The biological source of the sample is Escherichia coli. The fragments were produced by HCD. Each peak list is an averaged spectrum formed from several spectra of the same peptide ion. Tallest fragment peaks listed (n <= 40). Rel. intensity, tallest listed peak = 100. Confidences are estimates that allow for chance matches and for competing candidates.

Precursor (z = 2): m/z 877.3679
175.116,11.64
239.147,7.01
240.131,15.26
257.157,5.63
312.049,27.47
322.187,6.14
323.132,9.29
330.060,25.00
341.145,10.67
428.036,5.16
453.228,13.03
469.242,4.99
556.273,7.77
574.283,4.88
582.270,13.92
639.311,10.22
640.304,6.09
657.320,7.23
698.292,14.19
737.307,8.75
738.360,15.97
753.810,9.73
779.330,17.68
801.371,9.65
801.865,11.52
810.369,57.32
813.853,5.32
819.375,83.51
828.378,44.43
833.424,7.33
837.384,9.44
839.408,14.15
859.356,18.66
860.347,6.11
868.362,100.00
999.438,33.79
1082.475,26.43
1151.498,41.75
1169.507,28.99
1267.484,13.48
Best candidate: ETQKST(+79.97)C(+57.02)TGVEMFR
Estimated confidence: confident
Could also be: n/a
Matched intensity: 50%
Stretches of unproven order: E1-Q3, G9-V10
Peak assignments:
175.116,11.64 = y1
239.147,7.01 = ?
240.131,15.26 = ?
257.157,5.63 = internal-QK
312.049,27.47 = ?
322.187,6.14 = y2
323.132,9.29 = ?
330.060,25.00 = ?
341.145,10.67 = b3-H2O
428.036,5.16 = ?
453.228,13.03 = y3
469.242,4.99 = b4-H2O
556.273,7.77 = b5-H2O
574.283,4.88 = b5
582.270,13.92 = y4
639.311,10.22 = ?
640.304,6.09 = ?
657.320,7.23 = b6-H3PO4
698.292,14.19 = y11++
737.307,8.75 = ?
738.360,15.97 = y6
753.810,9.73 = y12-NH3++
779.330,17.68 = ?
801.371,9.65 = ?
801.865,11.52 = ?
810.369,57.32 = ?
813.853,5.32 = ?
819.375,83.51 = ?
828.378,44.43 = precursor-H3PO4++
833.424,7.33 = ?
837.384,9.44 = ?
839.408,14.15 = y7
859.356,18.66 = ?
860.347,6.11 = ?
868.362,100.00 = precursor-H2O++
999.438,33.79 = y8
1082.475,26.43 = y9-H3PO4
1151.498,41.75 = ?
1169.507,28.99 = y10-H3PO4
1267.484,13.48 = y10